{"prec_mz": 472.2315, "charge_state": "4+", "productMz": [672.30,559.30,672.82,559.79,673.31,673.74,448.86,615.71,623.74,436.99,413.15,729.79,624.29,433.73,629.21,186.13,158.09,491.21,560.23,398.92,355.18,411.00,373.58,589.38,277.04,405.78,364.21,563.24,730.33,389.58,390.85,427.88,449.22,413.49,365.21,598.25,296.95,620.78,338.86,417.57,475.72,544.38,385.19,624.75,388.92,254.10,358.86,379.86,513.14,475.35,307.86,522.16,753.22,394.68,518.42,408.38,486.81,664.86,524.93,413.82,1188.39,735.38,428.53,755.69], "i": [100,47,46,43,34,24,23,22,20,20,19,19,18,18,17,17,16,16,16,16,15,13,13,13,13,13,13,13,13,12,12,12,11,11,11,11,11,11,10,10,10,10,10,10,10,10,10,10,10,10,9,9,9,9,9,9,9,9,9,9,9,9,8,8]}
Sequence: INAEDPEHNFRPHPGR (confidence 90%)
Modified residues: none; Formula: C81H120N28O25; Calculated mass: 1884.8979 Da; Explained intensity: 25%; Bond coverage: 6 of 15; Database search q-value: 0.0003; Protein: Biotin carboxylase (Tery_3707, Q10YA8); Species: Trichodesmium erythraeum; Precursor neutral mass: 1884.897 Da; Residues the ladder does not order: I1-E4, N9-R11, P12-R16
Fragment ions: 158.09 y1-NH3 | 448.86 y11+++ | 491.21 y8++ | 559.30 y9++ | 563.24 y5 | 623.74 y10++ | 672.30 y11++ | 729.79 y12++

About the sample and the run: Sample source (organism): Trichodesmium erythraeum IMS101. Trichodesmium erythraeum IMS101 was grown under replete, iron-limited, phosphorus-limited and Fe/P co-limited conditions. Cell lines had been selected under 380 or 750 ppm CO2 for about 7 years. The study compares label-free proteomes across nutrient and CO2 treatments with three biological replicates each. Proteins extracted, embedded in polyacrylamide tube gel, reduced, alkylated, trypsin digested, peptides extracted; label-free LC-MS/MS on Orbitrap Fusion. Protein digestion was performed with trypsin. Spectra were acquired on Orbitrap Fusion. MS2 resolution: low (0.5 m/z tolerance).